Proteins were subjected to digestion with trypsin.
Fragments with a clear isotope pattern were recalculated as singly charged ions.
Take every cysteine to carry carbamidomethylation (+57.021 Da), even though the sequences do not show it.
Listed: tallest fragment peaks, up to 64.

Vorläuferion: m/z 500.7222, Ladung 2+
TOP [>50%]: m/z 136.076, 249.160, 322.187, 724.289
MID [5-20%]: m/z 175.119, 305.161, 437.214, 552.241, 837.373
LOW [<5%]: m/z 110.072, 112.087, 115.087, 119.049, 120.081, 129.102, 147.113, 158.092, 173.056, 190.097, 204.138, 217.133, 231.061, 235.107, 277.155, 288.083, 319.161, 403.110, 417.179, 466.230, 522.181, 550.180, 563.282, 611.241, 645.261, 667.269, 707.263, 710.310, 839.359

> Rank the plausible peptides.
YIGDDDFR
ID confidence: 99%
Alternative assignments: n/a

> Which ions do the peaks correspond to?
y1 175.119, y2 322.187, y3 437.214, y4 552.241, y5 667.269, y6 724.289, y7 837.373, b2 277.155, y1-17 158.092, y2-17 305.161, y6-17 707.263, a2 249.160, int. GD 173.056, int. DD 231.061, int. GDD 288.083, int. GDDD 403.110, immonium R-17 112.087, immonium F 120.081, immonium Y 136.076

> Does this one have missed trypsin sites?
Missed cleavages: none.

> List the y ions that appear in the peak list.
y1, y2, y3, y4, y5, y6 and y7.

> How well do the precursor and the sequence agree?
The error is +0.1 ppm, given a calculated m/z of 500.7222.